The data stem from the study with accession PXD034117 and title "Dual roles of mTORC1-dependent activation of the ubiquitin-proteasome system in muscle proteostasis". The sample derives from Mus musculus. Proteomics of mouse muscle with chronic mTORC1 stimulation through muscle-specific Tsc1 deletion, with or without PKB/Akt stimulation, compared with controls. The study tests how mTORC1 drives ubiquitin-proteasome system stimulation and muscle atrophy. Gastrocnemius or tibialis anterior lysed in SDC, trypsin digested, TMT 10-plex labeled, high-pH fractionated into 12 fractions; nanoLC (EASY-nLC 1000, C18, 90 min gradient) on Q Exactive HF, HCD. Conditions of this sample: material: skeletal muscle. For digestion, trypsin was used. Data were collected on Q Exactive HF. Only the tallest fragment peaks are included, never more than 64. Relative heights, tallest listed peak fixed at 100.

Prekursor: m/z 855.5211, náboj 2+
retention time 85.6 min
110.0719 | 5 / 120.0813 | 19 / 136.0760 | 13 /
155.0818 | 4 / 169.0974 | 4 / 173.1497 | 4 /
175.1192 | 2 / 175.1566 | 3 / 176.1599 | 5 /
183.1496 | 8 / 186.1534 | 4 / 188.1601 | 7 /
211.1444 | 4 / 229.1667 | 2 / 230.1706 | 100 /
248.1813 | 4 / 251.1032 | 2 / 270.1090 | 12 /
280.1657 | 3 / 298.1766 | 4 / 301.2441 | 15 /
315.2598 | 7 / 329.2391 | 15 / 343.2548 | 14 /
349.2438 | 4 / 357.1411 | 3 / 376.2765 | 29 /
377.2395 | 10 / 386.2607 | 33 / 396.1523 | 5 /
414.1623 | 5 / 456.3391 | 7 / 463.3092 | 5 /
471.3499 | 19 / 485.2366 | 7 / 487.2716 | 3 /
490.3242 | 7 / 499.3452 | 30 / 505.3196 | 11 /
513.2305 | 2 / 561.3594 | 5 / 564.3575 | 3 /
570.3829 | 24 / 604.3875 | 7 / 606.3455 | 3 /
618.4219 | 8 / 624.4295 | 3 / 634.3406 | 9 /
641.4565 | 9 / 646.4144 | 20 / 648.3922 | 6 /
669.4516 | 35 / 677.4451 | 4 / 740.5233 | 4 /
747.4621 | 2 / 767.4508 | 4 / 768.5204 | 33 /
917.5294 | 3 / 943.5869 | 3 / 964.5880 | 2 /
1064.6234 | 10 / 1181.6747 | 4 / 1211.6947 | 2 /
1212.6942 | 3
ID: (tmt)-VGIFPISYVEK(tmt)
Reliability: firm
Modified residues: a TMT 6/10/11-plex tag on the N-terminus and a TMT 6/10/11-plex tag on K11 | Elemental formula: C77[13C]8H134N14[15N]2O20 | Theoretical neutral mass: 1709.0169 Da | Mass error: +6.3 ppm | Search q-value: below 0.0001 | Protein match: Sorbin and SH3 domain-containing protein 2 (Sorbs2, Q3UTJ2) | Position in protein: 989-999 | Taxon: Mus musculus | Neutral mass: 1709.028 Da
Peak identities:
230.1706,intact tag
386.2607,b2
499.3452,b3
376.2765,y1
646.4144,b4
471.3499,a3
120.0813,F immonium
329.2391,b1
301.2441,a1
136.0760,Y immonium
505.3196,y2
1064.6234,y7
618.4219,a4
604.3875,y3
767.4508,y4
298.1766,PIS internal
1212.6942,y8+i
280.1657,PIS-18 internal
606.3455,y8^2
943.5869,b7
1211.6947,y8